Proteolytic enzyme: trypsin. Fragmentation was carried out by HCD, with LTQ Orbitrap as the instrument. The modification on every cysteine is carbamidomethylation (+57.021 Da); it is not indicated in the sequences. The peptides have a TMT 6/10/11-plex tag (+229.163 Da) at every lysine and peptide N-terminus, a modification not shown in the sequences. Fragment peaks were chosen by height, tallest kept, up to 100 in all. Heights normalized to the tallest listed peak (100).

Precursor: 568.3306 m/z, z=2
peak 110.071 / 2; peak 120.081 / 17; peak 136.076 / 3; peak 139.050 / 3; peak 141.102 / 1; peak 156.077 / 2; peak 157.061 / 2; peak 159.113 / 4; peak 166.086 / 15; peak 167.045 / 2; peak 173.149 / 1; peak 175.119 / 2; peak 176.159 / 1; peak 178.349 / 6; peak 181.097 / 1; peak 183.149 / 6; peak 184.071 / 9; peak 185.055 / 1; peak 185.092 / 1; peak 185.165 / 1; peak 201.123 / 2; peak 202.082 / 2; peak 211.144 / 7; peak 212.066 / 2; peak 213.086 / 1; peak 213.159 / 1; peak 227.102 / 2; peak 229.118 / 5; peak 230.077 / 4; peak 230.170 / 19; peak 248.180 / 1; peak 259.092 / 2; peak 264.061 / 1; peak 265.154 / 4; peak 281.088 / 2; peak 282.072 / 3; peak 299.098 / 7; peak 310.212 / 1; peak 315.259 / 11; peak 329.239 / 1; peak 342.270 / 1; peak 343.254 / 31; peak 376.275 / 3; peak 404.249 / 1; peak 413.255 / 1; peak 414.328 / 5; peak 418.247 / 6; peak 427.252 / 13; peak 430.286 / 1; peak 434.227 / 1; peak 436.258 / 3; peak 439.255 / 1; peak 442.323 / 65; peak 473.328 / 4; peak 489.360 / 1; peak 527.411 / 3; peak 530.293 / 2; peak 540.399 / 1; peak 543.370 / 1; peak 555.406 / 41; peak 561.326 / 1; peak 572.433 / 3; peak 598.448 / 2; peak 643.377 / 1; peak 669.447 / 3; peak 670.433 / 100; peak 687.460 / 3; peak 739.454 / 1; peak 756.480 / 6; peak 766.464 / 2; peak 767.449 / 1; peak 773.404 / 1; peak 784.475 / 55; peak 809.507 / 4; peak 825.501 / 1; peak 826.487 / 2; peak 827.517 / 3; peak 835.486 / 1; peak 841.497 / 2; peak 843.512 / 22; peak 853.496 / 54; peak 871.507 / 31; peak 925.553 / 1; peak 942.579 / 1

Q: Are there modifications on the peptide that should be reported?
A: Nope.

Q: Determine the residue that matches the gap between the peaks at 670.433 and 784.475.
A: The gap is 114.042, which matches asparagine (N), residue mass 114.043.

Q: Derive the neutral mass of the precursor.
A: By the relation M = (m/z − 1.00728) × 2, M is 1134.647 Da.

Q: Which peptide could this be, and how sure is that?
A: IVLDNSVF
How sure: near certain, 99%

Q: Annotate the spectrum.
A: 120.081 immonium F, 166.086 y1, 184.071 NS-H2O internal, 185.165 VL-CO internal, 201.123 LD-CO internal, 202.082 NS internal, 213.159 VL internal, 229.118 LD internal, 230.077 DN internal, 230.170 tag ion, 265.154 y2, 315.259 a1, 343.254 b1, 414.328 a2, 442.323 b2, 527.411 a3, 555.406 b3, 670.433 b4, 756.480 a5, 766.464 b5-H2O, 767.449 b5-NH3, 784.475 b5, 843.512 a6, 853.496 b6-H2O, 871.507 b6

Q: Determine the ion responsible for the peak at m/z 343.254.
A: The peak at m/z 343.254 is assigned to b1, which represents the first residue (I), charge 1+.

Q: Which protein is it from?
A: Clathrin heavy chain 2 (CLTCL1, P53675, Homo sapiens), residues 1011 to 1018; it is shared, with other genes numbering 3.

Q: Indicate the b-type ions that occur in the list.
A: b1, b2, b3, b4, b5 and b6.